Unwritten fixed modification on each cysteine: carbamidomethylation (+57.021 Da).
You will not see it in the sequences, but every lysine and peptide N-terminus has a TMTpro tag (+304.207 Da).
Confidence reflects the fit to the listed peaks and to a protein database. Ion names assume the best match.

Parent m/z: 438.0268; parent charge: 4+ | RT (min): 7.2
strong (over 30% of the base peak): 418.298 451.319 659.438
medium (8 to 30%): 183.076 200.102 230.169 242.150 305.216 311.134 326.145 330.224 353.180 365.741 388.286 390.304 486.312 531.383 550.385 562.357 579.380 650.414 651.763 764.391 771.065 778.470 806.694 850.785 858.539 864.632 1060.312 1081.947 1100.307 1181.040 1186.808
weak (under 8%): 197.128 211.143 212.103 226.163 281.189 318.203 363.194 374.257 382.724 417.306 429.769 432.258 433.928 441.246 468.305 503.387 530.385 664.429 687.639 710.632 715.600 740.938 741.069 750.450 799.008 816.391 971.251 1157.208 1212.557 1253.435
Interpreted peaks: 200.10: int QA, 226.16: y1^2+, 242.15: int LQ, 305.22: intact tag, 390.30: a1, 418.30: b1, 441.25: int LQAQ, 451.32: y1, 503.39: a2, 531.38: b2, 562.36: y2-NH3, 579.38: y2, 650.41: y3, 659.44: b3, 778.47: y4, 858.54: b5
Sequences that fit:
1. LLQAQLQAQK (confidence 99%)
Calculated monoisotopic mass: 1748.0805 Da
Precursor error: -1.4 ppm
Backbone bonds with an ion: 8 of 9
From protein: Pre-B-cell leukemia transcription factor-interacting protein 1 (PBXIP1, Q96AQ6)
Location: 284-293
Precursor neutral mass: 1748.078 Da
Stretches of unproven order: A4-Q5

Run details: The specimen is from Homo sapiens. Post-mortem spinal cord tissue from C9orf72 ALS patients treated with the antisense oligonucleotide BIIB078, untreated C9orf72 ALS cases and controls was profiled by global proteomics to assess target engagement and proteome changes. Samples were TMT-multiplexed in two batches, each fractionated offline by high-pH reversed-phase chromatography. The sample: run type: fraction series; material: spinal cord tissue; extract: high-pH reversed-phase peptide fraction; fraction: 28. Protease for the digest: trypsin. Setup: Orbitrap Astral, HCD.